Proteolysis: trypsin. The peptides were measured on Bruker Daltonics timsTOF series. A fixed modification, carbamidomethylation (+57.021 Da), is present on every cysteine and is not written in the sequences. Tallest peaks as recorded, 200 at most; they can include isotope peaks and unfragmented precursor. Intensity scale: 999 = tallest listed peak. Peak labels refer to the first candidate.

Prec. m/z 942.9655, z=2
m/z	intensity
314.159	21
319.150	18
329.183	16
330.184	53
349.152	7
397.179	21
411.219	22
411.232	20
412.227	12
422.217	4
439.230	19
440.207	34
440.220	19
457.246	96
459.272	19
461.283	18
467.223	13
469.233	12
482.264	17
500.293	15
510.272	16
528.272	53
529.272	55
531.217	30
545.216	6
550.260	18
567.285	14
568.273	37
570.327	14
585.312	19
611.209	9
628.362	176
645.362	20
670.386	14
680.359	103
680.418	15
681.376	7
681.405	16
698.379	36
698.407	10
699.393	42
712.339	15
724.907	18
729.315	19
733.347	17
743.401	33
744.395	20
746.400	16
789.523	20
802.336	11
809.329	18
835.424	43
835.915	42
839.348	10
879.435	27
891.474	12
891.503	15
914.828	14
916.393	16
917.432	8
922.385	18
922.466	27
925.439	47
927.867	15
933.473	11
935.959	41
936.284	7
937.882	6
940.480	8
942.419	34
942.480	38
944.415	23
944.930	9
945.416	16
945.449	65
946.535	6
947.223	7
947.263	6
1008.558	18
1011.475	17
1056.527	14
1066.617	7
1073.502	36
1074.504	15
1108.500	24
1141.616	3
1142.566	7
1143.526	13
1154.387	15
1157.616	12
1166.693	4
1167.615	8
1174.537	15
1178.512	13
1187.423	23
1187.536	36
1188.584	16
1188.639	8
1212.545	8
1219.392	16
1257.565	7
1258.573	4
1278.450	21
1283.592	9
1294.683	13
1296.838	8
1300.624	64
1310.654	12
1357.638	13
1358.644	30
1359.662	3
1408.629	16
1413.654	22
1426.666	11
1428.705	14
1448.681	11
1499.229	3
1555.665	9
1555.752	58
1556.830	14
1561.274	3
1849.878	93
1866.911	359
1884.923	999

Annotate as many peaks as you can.
628.362 is y6+; 743.401 is y7+ +D; 945.449 is y9+ +SD; 1073.502 is y10+ +Q; 1187.536 is y11+ +N; 1300.624 is y12+ +L; 1357.638 is y13+ +G; 1428.705 is y14+ +A; 835.424 is y16++ +LQ; 329.183 is b3+ +QSL; 457.246 is b4+ +Q; 528.272 is b5+ +A; 698.379 is b7+ +GL; 940.480 is b9+ +NQ; 1257.565 is b12+ +SDD; 1283.592 is y12-NH3+; 439.230 is b4-H2O+; 440.220 is b4-NH3+; 510.272 is b5-H2O+; 567.285 is b6-H2O+; 568.273 is b6-NH3+; 680.359 is b7-H2O+; 922.466 is b9-H2O+; 1408.629 is b14-NH3+; 670.386 is a7+; 1884.923 is precursor+; 411.219 is internal PAEI; 412.227 is internal PAEI M+1; 1074.504 is y10+ M+1; 1258.573 is b12+ M+1

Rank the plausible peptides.
QSLQAGLNQSDDPAEIAK
Match probability: 0.99
Not ruled out: n/a

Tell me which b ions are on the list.
b3, b4, b5, b7, b9 and b12.